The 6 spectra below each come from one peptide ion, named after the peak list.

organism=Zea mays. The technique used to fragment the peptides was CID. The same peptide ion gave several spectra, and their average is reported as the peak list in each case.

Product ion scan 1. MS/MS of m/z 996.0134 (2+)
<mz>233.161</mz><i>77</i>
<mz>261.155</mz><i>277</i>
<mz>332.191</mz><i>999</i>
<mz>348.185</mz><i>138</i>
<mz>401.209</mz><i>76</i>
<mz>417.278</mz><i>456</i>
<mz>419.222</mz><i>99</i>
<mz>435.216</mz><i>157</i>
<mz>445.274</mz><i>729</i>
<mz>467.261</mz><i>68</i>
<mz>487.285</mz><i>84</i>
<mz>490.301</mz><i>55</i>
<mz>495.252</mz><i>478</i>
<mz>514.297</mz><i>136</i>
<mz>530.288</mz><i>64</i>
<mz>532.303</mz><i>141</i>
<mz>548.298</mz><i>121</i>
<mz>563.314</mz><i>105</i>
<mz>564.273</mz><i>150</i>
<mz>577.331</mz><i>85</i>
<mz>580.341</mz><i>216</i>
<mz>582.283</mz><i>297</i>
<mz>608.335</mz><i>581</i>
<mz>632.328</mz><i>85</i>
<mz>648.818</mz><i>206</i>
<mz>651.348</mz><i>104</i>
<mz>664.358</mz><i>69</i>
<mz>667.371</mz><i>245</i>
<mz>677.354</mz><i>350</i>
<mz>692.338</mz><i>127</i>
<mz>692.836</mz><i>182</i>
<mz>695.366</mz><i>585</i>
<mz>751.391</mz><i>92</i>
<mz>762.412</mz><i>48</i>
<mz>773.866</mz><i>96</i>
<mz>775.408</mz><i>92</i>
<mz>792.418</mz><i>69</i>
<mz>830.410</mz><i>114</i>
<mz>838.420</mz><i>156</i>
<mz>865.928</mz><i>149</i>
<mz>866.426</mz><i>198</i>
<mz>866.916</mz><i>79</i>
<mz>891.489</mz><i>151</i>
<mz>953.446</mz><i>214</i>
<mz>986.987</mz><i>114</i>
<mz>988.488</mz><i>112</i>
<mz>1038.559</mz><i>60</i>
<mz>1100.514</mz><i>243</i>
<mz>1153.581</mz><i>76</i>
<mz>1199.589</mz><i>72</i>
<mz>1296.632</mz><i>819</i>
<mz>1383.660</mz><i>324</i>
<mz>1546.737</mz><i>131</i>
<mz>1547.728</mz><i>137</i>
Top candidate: LFAIYSPVFDSSSSMVLK [0.99]
Fragment assignments: 233.161 (a2) | 261.155 (b2) | 332.191 (b3) | 348.185 (internal AIY) | 417.278 (a4) | 435.216 (internal AIYS) | 445.274 (b4) | 490.301 (y4) | 495.252 (internal FAIY) | 577.331 (y5) | 580.341 (a5) | 608.335 (b5) | 648.818 (y12(2+)) | 664.358 (y6) | 667.371 (a6) | 677.354 (b6-H2O) | 692.338 (y13(2+)) | 692.836 (y13(2+) M+1) | 695.366 (b6) | 751.391 (y7) | 773.866 (y14(2+)) | 792.418 (b7) | 830.410 (y15(2+)) | 838.420 (y8) | 865.928 (y16(2+)) | 866.426 (y16(2+) M+1) | 866.916 (y16(2+) M+2) | 891.489 (b8) | 953.446 (y9) | 986.987 (precursor-H2O(2+)) | 1038.559 (b9) | 1100.514 (y10) | 1153.581 (b10) | 1199.589 (y11) | 1296.632 (y12) | 1383.660 (y13) | 1546.737 (y14) | 1547.728 (y14 M+1)

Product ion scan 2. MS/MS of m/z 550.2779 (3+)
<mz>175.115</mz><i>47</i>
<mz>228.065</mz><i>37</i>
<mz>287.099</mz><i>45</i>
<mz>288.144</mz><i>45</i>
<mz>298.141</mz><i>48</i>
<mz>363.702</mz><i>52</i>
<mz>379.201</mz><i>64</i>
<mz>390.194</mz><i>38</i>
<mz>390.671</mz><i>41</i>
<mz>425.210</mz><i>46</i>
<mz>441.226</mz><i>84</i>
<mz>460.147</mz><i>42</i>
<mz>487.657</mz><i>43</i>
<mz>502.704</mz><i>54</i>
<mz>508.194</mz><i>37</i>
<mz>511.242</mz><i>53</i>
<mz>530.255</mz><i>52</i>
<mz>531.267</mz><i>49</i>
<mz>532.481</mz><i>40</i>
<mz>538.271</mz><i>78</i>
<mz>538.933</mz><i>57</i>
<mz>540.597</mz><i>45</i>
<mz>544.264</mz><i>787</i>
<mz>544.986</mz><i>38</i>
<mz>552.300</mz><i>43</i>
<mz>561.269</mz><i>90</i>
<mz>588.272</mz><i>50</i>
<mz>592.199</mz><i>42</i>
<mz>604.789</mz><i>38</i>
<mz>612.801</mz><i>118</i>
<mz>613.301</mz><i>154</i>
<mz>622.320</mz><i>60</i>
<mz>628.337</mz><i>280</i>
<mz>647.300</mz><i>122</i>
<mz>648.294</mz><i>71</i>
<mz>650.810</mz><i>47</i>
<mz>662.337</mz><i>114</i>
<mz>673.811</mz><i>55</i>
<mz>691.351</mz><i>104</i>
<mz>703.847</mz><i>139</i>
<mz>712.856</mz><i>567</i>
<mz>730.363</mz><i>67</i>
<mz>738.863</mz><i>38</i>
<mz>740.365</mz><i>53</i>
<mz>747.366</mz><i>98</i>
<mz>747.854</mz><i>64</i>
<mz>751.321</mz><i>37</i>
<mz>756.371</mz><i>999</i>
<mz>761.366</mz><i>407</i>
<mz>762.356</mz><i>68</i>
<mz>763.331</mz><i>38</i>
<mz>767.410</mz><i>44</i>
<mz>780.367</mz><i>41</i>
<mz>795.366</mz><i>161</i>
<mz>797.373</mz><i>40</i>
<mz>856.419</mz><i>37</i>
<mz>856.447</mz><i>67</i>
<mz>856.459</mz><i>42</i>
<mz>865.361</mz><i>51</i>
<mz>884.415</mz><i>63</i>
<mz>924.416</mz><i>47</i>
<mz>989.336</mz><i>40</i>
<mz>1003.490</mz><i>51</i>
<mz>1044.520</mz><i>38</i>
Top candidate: HSTVYYNRPEVQR [0.99]
Fragment assignments: 175.115 (y1) | 298.141 (a3) | 425.210 (b4) | 441.226 (y7-NH3(2+)) | 511.242 (b8(2+)) | 531.267 (y8(2+)) | 544.264 (precursor-H2O(3+)) | 588.272 (b5) | 612.801 (y9(2+)) | 613.301 (y9(2+) M+1) | 628.337 (y5) | 662.337 (y10(2+)) | 673.811 (b11(2+)) | 703.847 (y11-H2O(2+)) | 712.856 (y11(2+)) | 747.366 (y12-H2O(2+)) | 747.854 (y12-NH3(2+)) | 751.321 (b6) | 756.371 (y12(2+)) | 767.410 (y6-NH3) | 865.361 (b7) | 1003.490 (b8-H2O) | 1044.520 (y8-NH3)

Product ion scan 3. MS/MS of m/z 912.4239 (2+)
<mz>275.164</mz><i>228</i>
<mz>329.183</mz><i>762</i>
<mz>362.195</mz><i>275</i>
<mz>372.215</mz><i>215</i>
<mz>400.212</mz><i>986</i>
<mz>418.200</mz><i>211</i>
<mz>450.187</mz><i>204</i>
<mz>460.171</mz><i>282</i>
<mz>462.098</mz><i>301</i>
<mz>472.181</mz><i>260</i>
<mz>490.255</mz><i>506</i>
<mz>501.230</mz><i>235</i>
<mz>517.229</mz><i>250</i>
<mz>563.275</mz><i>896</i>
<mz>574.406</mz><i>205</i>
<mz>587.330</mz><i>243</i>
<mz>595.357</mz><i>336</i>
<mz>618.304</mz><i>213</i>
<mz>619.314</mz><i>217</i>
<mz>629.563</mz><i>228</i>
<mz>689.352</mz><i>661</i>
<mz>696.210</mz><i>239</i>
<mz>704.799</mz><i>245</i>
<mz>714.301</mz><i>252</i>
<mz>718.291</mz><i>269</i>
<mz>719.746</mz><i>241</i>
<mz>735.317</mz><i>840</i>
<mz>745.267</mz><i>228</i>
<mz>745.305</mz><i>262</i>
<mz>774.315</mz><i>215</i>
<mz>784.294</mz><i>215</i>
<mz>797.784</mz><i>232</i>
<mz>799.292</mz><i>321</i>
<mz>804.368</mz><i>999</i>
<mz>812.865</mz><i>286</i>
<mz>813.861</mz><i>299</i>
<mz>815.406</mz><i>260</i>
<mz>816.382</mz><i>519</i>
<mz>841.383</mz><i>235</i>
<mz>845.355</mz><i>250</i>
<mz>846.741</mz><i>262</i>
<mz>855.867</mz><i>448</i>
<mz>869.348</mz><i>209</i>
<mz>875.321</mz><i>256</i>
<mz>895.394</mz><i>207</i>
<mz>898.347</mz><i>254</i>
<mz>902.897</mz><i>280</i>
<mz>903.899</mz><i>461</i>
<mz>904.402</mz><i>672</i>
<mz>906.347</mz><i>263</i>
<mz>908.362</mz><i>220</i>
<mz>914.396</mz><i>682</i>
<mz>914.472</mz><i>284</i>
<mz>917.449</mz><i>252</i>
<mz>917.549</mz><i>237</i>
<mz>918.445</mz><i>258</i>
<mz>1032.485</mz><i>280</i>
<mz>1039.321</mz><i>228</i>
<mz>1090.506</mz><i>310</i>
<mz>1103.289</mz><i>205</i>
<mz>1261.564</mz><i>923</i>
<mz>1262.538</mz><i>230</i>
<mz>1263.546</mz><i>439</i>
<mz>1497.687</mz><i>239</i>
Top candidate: ISQAYGDGDIDAQQSQK [0.99]
Fragment assignments: 275.164 (y2) | 329.183 (b3) | 362.195 (y3) | 372.215 (a4) | 400.212 (b4) | 450.187 (internal SQAY) | 490.255 (y4) | 563.275 (b5) | 618.304 (y5) | 689.352 (y6) | 718.291 (b7-NH3) | 735.317 (b7) | 774.315 (b8-H2O) | 804.368 (y7) | 855.867 (y16(2+)) | 903.899 (precursor-NH3(2+)) | 904.402 (precursor-NH3(2+) M+1) | 917.449 (y8) | 918.445 (y8 M+1) | 1032.485 (y9) | 1261.564 (y12)

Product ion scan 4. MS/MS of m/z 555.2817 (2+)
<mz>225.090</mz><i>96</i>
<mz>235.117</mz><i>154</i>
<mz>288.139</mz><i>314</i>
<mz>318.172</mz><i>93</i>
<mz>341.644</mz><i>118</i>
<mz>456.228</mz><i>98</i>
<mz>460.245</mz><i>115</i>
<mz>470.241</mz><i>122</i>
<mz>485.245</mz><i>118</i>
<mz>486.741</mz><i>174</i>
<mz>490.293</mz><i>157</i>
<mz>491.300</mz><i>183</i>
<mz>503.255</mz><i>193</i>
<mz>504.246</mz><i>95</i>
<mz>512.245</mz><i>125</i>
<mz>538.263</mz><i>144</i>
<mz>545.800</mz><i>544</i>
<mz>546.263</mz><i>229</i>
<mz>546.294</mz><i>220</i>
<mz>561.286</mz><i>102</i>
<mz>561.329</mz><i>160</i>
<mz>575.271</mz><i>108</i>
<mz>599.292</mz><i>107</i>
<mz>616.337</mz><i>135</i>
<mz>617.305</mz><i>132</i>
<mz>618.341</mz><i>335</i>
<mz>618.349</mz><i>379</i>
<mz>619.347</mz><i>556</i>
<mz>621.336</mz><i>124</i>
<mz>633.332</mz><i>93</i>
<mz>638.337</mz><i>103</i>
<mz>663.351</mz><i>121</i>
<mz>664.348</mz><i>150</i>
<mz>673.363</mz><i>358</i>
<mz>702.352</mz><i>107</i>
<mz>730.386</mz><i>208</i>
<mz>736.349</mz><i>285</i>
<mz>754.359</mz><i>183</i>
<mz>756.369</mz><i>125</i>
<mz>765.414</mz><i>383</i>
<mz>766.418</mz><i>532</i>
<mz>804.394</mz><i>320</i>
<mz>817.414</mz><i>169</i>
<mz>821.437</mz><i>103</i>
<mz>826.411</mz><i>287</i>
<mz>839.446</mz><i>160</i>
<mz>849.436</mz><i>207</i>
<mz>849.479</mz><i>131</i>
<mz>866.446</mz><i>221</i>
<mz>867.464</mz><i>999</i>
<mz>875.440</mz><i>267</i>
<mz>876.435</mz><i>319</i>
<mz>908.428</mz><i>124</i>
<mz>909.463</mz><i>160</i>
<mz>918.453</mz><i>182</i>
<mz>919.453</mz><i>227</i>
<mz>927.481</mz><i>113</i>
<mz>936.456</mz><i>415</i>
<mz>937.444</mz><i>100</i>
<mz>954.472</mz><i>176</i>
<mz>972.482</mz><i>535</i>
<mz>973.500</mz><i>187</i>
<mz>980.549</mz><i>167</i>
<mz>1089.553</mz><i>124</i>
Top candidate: HPAMGLFLSH [0.99]
Fragment assignments: 235.117 (b2) | 288.139 (b3-H2O) | 318.172 (internal GLF) | 470.241 (internal PAMGL) | 485.245 (y4-H2O) | 486.741 (y9(2+)) | 503.255 (y4) | 546.263 (precursor-H2O(2+)) | 616.337 (y5) | 617.305 (internal PAMGLF) | 673.363 (y6) | 736.349 (b7-H2O) | 754.359 (b7) | 804.394 (y7) | 849.436 (b8-H2O) | 875.440 (y8) | 936.456 (b9-H2O) | 937.444 (b9-H2O M+1) | 954.472 (b9) | 972.482 (y9) | 973.500 (y9 M+1)

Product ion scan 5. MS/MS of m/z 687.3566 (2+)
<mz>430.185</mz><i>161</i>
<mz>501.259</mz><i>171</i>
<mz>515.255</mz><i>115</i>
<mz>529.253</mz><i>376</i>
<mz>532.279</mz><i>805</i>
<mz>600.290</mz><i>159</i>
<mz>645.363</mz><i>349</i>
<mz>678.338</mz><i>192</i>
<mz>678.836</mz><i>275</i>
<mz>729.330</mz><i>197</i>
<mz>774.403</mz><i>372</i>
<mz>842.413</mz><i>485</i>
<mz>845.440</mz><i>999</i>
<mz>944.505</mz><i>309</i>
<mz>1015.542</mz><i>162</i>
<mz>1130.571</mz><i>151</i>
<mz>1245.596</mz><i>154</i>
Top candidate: KDDAVAELPPYR [0.99]
Fragment assignments: 430.185 (b4) | 501.259 (a5) | 515.255 (y4-NH3) | 529.253 (b5) | 532.279 (y4) | 600.290 (b6) | 645.363 (y5) | 678.338 (precursor-H2O(2+)) | 678.836 (precursor-NH3(2+)) | 729.330 (b7) | 774.403 (y6) | 842.413 (b8) | 845.440 (y7) | 944.505 (y8) | 1015.542 (y9) | 1130.571 (y10) | 1245.596 (y11)

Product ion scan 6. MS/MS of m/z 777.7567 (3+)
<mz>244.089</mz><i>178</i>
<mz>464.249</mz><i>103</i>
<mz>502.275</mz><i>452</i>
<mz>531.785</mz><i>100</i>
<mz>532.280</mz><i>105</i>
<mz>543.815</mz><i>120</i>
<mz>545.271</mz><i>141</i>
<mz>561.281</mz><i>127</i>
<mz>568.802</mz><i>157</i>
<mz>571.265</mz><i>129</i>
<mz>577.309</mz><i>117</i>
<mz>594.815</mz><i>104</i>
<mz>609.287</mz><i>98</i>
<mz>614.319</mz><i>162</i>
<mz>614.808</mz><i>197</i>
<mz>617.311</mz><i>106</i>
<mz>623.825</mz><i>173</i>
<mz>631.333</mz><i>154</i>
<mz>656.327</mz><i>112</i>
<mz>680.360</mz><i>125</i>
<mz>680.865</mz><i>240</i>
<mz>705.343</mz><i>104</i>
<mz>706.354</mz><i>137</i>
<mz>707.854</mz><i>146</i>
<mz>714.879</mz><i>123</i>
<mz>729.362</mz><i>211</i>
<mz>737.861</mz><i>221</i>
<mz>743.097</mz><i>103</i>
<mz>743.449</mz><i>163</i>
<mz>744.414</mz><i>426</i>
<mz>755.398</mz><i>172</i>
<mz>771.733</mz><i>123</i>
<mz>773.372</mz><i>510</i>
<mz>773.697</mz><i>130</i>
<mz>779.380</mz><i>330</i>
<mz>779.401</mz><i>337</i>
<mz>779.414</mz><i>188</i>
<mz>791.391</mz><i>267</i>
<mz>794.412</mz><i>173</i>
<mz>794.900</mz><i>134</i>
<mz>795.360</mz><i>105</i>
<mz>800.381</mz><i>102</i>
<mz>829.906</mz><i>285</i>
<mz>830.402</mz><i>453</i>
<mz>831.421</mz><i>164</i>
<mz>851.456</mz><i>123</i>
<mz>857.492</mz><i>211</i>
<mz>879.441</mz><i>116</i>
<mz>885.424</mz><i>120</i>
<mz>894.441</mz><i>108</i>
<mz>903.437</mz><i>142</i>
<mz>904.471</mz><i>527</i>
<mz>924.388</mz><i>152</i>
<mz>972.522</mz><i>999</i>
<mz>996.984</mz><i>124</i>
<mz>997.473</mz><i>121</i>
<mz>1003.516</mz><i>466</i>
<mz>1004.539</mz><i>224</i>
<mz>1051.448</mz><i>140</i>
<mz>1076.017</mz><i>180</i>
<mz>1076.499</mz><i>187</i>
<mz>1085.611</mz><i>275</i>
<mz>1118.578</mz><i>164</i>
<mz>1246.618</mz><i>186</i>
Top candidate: HPLPSGTTIVDQIDLLQEQVK [0.99]
Fragment assignments: 244.089 (internal DQ) | 502.275 (b10(2+)) | 532.280 (b5) | 614.319 (y5-NH3) | 614.808 (b12-H2O(2+)) | 623.825 (b12(2+)) | 631.333 (y5) | 656.327 (y11-NH3(2+)) | 680.360 (b13(2+)) | 729.362 (b14-NH3(2+)) | 737.861 (b14(2+)) | 744.414 (y6) | 771.733 (precursor-H2O(3+)) | 773.372 (b8-H2O) | 791.391 (b8) | 794.412 (b15(2+)) | 857.492 (y7) | 904.471 (b9) | 972.522 (y8) | 1085.611 (y9) | 1118.578 (b11) | 1246.618 (b12)